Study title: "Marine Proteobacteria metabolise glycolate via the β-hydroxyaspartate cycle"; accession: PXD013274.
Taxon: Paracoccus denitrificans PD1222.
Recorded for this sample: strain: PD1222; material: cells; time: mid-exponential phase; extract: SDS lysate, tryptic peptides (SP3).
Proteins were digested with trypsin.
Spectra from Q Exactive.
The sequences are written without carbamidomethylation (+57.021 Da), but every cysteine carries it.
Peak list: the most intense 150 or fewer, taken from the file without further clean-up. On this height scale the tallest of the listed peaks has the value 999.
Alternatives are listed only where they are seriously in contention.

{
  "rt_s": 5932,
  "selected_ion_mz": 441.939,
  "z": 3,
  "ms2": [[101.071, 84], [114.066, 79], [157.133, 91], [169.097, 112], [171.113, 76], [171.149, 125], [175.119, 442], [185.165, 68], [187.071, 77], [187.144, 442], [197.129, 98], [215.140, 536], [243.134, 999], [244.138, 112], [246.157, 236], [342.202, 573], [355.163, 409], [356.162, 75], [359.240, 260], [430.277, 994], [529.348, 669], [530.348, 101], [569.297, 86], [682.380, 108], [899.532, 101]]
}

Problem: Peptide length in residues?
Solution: Number of residues: 13.

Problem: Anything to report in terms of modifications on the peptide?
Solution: The answer is no.

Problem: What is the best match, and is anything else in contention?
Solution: TLLPAGEIVALAR (0.99)

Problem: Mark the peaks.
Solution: 169.097 (PA internal); 171.113 (VA internal); 175.119 (y1+); 187.071 (GE internal); 187.144 (a2+); 197.129 (b2-H2O+); 215.140 (b2+); 243.134 (EI internal); 244.138 (EI internal 13C); 246.157 (y2+); 342.202 (EIV internal); 355.163 (PAGE internal); 359.240 (y3+); 430.277 (y4+); 529.348 (y5+); 530.348 (y5+ 13C); 682.380 (b7+); 899.532 (y9+)

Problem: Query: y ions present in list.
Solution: y1, y2, y3, y4, y5 and y9.

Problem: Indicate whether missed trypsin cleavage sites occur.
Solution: No, none.

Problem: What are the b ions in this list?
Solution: b2 and b7.